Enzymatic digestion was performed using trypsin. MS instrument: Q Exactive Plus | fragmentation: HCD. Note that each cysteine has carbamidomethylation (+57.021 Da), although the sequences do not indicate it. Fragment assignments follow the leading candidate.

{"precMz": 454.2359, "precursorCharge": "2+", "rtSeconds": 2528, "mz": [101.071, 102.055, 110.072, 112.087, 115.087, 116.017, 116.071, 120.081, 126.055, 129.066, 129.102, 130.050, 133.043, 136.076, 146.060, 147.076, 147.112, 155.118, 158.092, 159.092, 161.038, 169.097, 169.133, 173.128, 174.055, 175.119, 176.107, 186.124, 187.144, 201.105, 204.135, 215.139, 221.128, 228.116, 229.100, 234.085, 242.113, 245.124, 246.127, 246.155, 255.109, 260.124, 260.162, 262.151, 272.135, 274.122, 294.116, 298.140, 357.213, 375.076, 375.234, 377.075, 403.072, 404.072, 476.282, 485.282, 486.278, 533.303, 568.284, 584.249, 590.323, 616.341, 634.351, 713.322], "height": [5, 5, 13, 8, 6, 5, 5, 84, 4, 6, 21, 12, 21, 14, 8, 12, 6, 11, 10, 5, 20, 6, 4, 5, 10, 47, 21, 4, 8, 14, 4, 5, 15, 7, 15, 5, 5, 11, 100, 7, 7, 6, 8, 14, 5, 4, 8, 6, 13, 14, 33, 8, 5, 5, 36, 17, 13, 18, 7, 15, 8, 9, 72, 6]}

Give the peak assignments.
y1 +R 175.119, y2 +S 262.151, y3 +I 375.234, y4 +T 476.282, y5 +G 533.303, y6 +T 634.351, b2 +CI 274.122, y1-17 158.092, y2-17 245.124, y6-18 616.341, a1 133.043, a2 246.127, IT-28 internal 187.144, IT internal 215.139, TGT-18 internal 242.113, TGT internal 260.124, Imm-R-17 112.087

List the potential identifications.
CITGTISR, probability 99%

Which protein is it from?
Ketol-acid reductoisomerase, chloroplastic (At3g58610, Q05758), residues 349 to 356.